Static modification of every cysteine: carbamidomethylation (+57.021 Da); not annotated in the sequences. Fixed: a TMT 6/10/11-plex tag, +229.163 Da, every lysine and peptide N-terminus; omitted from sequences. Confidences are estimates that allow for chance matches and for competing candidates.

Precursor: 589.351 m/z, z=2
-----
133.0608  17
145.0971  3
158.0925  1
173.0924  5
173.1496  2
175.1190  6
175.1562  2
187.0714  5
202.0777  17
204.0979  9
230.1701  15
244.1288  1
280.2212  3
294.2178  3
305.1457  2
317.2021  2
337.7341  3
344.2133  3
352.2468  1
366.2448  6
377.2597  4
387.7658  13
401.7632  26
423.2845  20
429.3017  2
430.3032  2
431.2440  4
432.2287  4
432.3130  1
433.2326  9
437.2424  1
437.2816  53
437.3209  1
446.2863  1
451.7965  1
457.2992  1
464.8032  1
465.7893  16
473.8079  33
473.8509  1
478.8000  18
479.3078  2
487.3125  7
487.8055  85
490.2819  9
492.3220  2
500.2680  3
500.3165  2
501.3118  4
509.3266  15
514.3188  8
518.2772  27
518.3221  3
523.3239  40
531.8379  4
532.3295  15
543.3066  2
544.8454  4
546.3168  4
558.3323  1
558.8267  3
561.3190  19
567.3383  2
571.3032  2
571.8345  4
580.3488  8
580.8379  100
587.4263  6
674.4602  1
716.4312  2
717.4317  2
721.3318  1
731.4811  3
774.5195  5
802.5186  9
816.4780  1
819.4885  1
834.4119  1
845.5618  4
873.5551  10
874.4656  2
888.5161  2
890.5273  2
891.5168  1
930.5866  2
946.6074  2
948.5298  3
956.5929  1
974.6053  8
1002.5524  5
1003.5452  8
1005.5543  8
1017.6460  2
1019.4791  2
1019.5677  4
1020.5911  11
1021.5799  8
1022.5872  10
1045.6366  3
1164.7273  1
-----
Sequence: KSGAATAN 0.99
Formula: C44[13C]8H90N12[15N]2O16
Theoretical neutral mass: 1176.6868 Da
Explained intensity: 54%
Backbone bonds with an ion: 7 of 7
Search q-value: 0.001
Protein match: Ferric siderophore ABC transporter substrate-binding protein (EU348_18870, A0A411DS07)
Observed mass: 1176.687 Da
Cleavage: one end was not made by the enzyme
Residues whose order the peaks leave open: none
Ions assigned: [(133.0608, "y1"), (204.0979, "y2"), (305.1457, "y3"), (587.4263, "b1"), (674.4602, "b2"), (731.4811, "b3"), (802.5186, "b4"), (401.7632, "b4++"), (873.5551, "b5"), (437.2816, "b5++"), (974.6053, "b6"), (487.8055, "b6++"), (1045.6366, "b7"), (523.3239, "b7++"), (187.0714, "y2-NH3"), (956.5929, "b6-H2O"), (478.8000, "b6-H2O++"), (514.3188, "b7-H2O++"), (774.5195, "a4"), (845.5618, "a5"), (946.6074, "a6"), (1017.6460, "a7"), (580.3488, "precursor-H2O++"), (580.8379, "precursor-NH3++"), (145.0971, "internal AT-CO"), (173.0924, "internal AT"), (244.1288, "internal AAT"), (230.1701, "cleaved tag")]

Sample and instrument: Sample origin: Chryseobacterium sp. P567. Recorded for this sample: strain: WX1; material: cells; time: 24 h; medium: doxycycline degradation medium. Enzymatic digestion was performed using trypsin. For these measurements the instrument was Orbitrap Exploris 480 and fragmentation was done by HCD.